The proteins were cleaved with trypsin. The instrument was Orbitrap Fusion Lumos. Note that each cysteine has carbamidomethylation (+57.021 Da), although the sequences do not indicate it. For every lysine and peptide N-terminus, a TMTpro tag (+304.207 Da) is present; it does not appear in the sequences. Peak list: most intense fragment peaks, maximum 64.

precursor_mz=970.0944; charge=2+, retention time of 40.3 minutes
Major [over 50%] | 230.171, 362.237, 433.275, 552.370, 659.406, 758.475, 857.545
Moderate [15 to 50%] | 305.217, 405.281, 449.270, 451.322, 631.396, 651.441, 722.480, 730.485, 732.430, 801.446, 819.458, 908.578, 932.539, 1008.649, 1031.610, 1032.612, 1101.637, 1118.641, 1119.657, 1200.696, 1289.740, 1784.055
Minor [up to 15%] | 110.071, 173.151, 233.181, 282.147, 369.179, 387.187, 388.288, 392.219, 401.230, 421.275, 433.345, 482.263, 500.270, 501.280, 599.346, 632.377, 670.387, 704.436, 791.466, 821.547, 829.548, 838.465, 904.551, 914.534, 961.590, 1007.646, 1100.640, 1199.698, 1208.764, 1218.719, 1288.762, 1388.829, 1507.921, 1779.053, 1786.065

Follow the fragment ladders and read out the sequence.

The 2+ precursor at m/z 970.0944 corresponds to a neutral mass of 1938.174 Da.

y series, C-terminal residue first, counted from water plus a proton (19.018):
y1 451.322: +432.304 = K(+304.21)
y2 552.370: +101.048 = T
y3 651.441: +99.071 = V
y4 722.480: +71.039 = A
y5 821.547: +99.067 = V
y6 908.578: +87.031 = S
y7 1007.646: +99.068 = V
Subtracting the last y ion from MH+: 931.54 = a stretch that the mass alone does not identify

b ladder, starting at 1.007 for a proton, read from the N-terminus:
b1 362.237: +361.230 = G with the terminal +304.21
b2 433.275: +71.038 = A
b 732.430: +299.155 = tentatively L/I + W, order unknown
b 819.458: +87.028 = S
b 932.539: +113.081 = L/I
b 1031.610: +99.071 = V
b 1118.641: +87.031 = S

Together the steps give GA(299.155 Da)SLVSVAVTK, with each open stretch written as its mass. L stands for leucine or isoleucine, which have the same mass.

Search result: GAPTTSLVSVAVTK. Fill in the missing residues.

299.155 = PTT (calculated 299.148)
Peptide mass: 1938.165 Da (calculated).

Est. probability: 0.99
Explained peaks:
* 305.217 = whole tag
* 362.237 = b1
* 387.187 = PTTS internal
* 405.281 = a2
* 433.275 = b2
* 451.322 = y1
* 552.370 = y2
* 599.346 = PTTSLV internal
* 651.441 = y3
* 722.480 = y4
* 732.430 = b5
* 791.466 = a6
* 801.446 = b6-H2O
* 819.458 = b6
* 821.547 = y5
* 904.551 = a7
* 908.578 = y6
* 914.534 = b7-H2O
* 932.539 = b7
* 961.590 = parent-NH3^2+
* 1007.646 = y7
* 1031.610 = b8
* 1032.612 = b8 iso1
* 1100.640 = b9-H2O
* 1118.641 = b9
* 1199.698 = b10-H2O